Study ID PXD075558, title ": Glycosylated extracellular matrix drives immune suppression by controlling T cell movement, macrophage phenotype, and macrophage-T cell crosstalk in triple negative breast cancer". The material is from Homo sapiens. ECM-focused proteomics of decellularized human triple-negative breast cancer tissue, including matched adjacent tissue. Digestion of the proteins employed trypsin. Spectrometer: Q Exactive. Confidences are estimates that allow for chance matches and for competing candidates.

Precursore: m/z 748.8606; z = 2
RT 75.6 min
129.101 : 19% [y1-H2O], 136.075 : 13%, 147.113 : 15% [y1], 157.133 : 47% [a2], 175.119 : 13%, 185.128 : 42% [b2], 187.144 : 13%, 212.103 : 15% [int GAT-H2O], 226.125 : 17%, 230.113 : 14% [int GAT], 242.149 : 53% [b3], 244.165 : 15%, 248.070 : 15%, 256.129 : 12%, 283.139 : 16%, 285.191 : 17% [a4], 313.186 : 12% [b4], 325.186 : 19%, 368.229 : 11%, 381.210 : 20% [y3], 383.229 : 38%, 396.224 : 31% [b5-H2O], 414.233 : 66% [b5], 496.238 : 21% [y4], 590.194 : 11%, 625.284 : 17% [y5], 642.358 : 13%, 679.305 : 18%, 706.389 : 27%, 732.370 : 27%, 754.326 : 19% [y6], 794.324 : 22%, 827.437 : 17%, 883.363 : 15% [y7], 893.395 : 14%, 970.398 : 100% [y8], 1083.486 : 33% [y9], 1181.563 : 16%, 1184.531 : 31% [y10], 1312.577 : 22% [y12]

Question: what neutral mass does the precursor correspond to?
(m/z − 1.00728) × 2 = 1495.707 Da.

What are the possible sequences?
LAGATISEEEDFSK
Est. probability: 0.99

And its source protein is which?
Integrin beta-6 (ITGB6, P18564), residues 651 to 664.